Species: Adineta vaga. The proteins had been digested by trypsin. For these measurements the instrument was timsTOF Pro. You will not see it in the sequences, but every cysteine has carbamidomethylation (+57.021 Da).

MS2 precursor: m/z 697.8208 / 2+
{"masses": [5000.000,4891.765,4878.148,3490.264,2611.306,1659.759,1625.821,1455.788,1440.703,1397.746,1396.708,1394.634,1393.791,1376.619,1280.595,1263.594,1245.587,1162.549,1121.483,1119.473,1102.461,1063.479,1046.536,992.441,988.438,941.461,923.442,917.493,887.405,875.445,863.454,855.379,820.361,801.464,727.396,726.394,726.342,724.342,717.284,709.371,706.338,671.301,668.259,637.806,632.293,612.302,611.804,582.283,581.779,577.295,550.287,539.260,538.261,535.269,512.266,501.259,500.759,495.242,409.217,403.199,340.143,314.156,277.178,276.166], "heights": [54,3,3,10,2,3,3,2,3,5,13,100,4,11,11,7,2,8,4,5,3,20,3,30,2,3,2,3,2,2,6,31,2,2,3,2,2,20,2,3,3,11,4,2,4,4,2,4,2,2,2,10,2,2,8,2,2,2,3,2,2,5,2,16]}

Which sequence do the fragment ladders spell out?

The precursor m/z of 697.8208 at charge 2+ translates to a neutral mass of 1393.627 Da.

y ladder as read from the C-terminus, with water plus a proton (19.018) as the base:
y2 276.166: +257.148 = perhaps E + K, or R + T (order unknown)
y4 538.261: +262.095 = perhaps D + F, or M + M (order unknown)
y5 724.342: +186.081 = W
y6 855.379: +131.037 = M
y7 992.441: +137.062 = H
y8 1063.479: +71.038 = A
y9 1162.549: +99.070 = V
y10 1263.594: +101.045 = T
From the final y ion to the whole peptide (MH+): 131.04 = M

Starting from a proton (1.007), the b series reads from the N-terminus:
b 403.199: +402.192 = a gap that this step does not resolve
b 671.301: +268.102 = perhaps H + M (order unknown)
b 1119.473: +448.172 = a gap that this step does not resolve
The whole peptide (MH+ - H2O) lies 257.15 above the last b ion, matching perhaps E + K, or R + T (order unknown)

These singly charged ions give only part of the sequence: MTVAHMW[262.095 Da][257.148 Da].

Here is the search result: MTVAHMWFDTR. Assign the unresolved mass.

- FD: calculated 262.095, observed 262.095
- TR: calculated 257.149, observed 257.148
Total: 1393.627 Da calculated, 1393.627 Da from the precursor.

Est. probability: 0.99
Peak assignments:
parent	1394.634
y6	855.379
y7	992.441
y5	724.342
y8	1063.479
y2	276.166
b6	671.301
y9	1162.549
y10	1263.594
b9	1119.473
b3-H2O	314.156
y10++	632.293
y5-H2O	706.338
int. TVAH	409.217
y4	538.261
b4	403.199
y9++	581.779
int. AHM	340.143
y10-H2O	1245.587